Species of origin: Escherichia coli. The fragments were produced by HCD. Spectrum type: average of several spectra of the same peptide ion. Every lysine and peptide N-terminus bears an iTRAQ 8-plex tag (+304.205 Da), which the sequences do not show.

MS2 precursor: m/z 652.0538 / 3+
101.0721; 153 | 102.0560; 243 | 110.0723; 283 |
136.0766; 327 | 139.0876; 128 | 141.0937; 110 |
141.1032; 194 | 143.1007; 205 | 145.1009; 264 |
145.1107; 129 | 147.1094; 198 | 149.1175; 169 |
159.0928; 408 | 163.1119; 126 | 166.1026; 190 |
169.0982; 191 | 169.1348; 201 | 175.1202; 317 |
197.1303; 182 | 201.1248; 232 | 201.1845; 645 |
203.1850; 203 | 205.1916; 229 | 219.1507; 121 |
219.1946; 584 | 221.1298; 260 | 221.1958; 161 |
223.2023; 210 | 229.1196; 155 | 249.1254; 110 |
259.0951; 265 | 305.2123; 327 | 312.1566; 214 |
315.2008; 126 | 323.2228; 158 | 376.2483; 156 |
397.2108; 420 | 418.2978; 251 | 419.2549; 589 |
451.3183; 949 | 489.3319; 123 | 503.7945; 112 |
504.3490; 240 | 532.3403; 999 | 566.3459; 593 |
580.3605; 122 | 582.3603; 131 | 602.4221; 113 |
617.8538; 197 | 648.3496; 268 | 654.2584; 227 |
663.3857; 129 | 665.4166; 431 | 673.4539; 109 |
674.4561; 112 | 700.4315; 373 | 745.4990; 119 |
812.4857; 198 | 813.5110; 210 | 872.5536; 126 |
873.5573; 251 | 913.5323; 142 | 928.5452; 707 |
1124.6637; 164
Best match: NLPALDITFVDK
How sure: very high
Formula: C76[13C]14H148N20[15N]2O25
Bond coverage: 11 of 11
Organism: Escherichia coli
Peak labels:
mz,ion
532.3403,b2
451.3183,y1
928.5452,b6
566.3459,y2
419.2549,b1
665.4166,y3
397.2108,int. PALD
700.4315,b4
305.2123,whole tag
504.3490,a2
813.5110,b5
812.4857,y4
1124.6637,b8-H2O
913.5323,y5
663.3857,y9^2